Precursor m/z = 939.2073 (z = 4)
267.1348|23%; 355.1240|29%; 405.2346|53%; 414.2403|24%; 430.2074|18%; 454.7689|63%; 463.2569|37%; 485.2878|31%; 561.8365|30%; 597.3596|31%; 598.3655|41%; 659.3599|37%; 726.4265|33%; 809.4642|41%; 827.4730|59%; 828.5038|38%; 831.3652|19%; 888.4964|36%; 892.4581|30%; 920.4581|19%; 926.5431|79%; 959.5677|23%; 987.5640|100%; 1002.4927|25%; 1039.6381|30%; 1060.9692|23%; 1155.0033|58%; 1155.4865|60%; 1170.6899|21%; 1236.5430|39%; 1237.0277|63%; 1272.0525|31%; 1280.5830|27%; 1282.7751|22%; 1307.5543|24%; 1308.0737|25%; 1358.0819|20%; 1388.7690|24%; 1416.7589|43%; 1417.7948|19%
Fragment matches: 405.23 = b7-H2O²⁺, 414.24 = b7²⁺, 454.77 = b8-H2O²⁺, 485.29 = b4, 561.84 = b10-H2O²⁺, 597.36 = b11-H2O²⁺, 598.37 = b5, 659.36 = y5, 726.43 = b6, 809.46 = b7-H2O, 827.47 = b7, 831.37 = y13²⁺, 926.54 = b8, 1002.49 = y8, 1039.64 = b9, 1060.97 = y17²⁺, 1155.00 = y19²⁺, 1236.54 = y20²⁺, 1272.05 = y21²⁺, 1280.58 = y10, 1307.55 = y22²⁺, 1358.08 = y23²⁺
Leading candidate: RQTVLQTVLTAAYGMTATWHEDYDEVDEQRAR (high, 90%)
Modifications: none; Matched intensity: 56%; Bond coverage: 15 of 31; Observed mass: 3752.800 Da; Residues whose order the peaks leave open: R1-V4, G14-M15, T16-W19, H20-D22, Y23-D24, E25-D27, E28-R32

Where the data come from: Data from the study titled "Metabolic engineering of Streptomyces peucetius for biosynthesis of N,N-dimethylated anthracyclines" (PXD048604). The biological material was derived from Streptomyces peucetius subsp. caesius. The protease used was trypsin. Fragmentation by HCD; spectra measured on Q Exactive HF.